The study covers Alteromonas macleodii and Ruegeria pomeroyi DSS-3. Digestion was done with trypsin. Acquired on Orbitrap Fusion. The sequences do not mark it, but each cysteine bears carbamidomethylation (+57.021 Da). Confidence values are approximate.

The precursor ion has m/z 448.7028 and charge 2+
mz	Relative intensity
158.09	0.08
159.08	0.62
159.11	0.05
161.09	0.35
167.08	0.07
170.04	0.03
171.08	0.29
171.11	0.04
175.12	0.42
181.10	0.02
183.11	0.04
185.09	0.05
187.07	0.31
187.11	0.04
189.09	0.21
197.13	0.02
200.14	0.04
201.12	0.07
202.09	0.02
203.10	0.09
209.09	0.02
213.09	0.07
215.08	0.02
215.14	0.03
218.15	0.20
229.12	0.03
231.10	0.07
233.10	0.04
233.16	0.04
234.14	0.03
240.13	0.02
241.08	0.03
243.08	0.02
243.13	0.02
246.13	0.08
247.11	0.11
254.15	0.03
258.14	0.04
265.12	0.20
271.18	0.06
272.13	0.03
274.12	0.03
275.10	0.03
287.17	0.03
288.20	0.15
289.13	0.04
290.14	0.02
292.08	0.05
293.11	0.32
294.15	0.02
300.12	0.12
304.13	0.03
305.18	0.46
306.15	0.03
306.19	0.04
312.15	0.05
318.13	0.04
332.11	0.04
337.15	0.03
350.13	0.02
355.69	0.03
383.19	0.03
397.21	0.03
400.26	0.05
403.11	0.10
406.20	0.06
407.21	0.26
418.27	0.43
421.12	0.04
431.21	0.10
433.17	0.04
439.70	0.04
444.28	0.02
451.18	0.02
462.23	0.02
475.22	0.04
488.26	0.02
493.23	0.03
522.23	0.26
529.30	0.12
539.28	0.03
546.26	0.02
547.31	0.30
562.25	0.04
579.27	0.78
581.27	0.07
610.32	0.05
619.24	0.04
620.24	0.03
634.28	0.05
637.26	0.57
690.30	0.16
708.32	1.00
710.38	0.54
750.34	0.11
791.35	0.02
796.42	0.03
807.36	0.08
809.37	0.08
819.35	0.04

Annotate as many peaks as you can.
[(175.12, "y1"), (288.20, "y2"), (579.27, "y4"), (290.14, "y4^2"), (708.32, "y5"), (809.37, "y6"), (189.09, "b2"), (318.13, "b3"), (158.09, "y1-NH3"), (271.18, "y2-NH3"), (431.21, "y3-NH3"), (562.25, "y4-NH3"), (690.30, "y5-H2O"), (791.35, "y6-H2O"), (171.08, "b2-H2O"), (300.12, "b3-H2O"), (161.09, "a2"), (439.70, "prec-H2O^2"), (403.11, "EMC-H2O internal"), (421.12, "EMC internal")]

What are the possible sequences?
STEMCLR
Probability correct: 99%
Lower-ranked matches: none close
Apparently also in the isolation window: GEYELSAK (2+, m/z 448.72): b2 187.07, y2 218.15, y3 305.18, b3 350.13, y4 418.27, y5 547.31, y6 710.38